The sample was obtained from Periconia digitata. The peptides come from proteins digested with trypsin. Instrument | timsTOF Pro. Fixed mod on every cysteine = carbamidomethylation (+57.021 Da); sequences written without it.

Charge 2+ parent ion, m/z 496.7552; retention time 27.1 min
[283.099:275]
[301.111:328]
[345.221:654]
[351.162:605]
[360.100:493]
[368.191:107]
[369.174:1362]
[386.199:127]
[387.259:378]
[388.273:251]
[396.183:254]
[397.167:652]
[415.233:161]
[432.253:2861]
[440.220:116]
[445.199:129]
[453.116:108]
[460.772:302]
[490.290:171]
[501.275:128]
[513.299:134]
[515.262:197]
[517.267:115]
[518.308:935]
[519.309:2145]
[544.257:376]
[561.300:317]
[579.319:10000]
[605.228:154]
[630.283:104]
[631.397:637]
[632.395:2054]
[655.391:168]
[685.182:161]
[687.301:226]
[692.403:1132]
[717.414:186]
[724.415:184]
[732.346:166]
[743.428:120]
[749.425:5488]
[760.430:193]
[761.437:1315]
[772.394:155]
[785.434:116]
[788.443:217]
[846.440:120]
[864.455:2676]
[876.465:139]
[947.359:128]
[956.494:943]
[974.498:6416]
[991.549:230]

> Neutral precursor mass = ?
First m/z − 1.00728, then × 2: 991.496 Da.

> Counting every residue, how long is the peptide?
It has 9 residues.

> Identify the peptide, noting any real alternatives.
QDGIFSGLR
ID confidence: confident

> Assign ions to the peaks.
b(3)-H2O at 283.10; b(3) at 301.11; y(3) at 345.22; b(4)-H2O at 396.18; b(4)-NH3 at 397.17; y(4) at 432.25; y(5) at 579.32; b(6)-H2O at 630.28; b(7)-H2O at 687.30; y(6) at 692.40; y(7) at 749.43; y(8)-H2O at 846.44; y(8) at 864.46

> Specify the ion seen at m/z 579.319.
Peak m/z 579.319 -> y(5): the last 5 residues (FSGLR), charge 1+.

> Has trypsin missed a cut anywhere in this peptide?
Missed sites: 0.

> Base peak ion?
m/z 579.319 is y(5): the last 5 residues (FSGLR), charge 1+.

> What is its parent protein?
Uncharacterized protein (PDIGIT_LOCUS578, A0A9W4U3M7), residues 331 to 339.